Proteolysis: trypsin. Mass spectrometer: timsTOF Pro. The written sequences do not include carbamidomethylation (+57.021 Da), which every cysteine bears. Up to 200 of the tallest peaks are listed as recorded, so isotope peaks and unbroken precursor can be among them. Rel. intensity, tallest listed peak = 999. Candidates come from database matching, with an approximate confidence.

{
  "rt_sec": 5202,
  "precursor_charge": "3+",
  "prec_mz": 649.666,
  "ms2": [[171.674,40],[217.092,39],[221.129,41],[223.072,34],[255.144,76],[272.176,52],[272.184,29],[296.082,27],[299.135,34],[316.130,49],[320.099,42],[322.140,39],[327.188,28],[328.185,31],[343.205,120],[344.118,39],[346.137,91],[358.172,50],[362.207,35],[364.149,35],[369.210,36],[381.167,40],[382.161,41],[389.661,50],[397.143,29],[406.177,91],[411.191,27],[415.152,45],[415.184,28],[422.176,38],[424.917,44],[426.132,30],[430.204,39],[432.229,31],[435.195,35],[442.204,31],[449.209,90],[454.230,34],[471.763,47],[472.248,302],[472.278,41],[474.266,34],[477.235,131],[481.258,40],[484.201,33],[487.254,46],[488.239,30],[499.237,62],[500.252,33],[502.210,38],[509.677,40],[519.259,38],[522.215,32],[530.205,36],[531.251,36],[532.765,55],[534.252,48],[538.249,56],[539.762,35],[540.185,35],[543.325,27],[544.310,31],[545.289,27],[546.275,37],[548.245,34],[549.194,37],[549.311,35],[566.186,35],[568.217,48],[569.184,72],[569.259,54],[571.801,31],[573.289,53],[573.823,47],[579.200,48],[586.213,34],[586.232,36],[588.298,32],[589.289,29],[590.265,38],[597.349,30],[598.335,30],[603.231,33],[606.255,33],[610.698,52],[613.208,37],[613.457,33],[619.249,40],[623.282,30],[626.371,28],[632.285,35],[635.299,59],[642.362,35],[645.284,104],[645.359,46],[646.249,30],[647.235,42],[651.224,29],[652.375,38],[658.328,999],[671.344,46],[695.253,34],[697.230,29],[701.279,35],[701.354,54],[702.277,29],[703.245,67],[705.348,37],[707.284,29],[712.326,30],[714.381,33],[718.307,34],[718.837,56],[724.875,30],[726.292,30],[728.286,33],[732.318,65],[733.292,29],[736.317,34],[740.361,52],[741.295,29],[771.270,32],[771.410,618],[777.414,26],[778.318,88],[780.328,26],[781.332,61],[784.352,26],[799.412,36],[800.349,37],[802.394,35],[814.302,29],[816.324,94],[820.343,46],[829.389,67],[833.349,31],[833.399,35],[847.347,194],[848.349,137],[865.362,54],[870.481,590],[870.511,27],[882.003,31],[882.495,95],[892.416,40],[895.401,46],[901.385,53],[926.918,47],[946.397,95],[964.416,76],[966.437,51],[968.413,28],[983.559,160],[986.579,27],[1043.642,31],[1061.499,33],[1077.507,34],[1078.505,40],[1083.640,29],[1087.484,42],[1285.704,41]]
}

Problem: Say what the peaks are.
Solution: {"272.176": "y2", "343.205": "y3", "472.248": "y4", "658.328": "y5", "771.410": "y6", "870.481": "y7", "983.559": "y8", "364.149": "b3", "477.235": "b4", "534.252": "b5", "778.318": "b7", "865.362": "b8", "964.416": "b9", "1077.507": "b10", "255.144": "y2-NH3", "454.230": "y4-H2O", "346.137": "b3-H2O", "645.284": "b6-H2O", "847.347": "b8-H2O", "946.397": "b9-H2O", "221.129": "a2", "848.349": "b8-H2O M+1", "1078.505": "b10 M+1"}

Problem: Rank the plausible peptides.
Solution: FTDIGEDSVIVIWEAPR (prob. 99%)

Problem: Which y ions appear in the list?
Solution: y2, y3, y4, y5, y6, y7 and y8.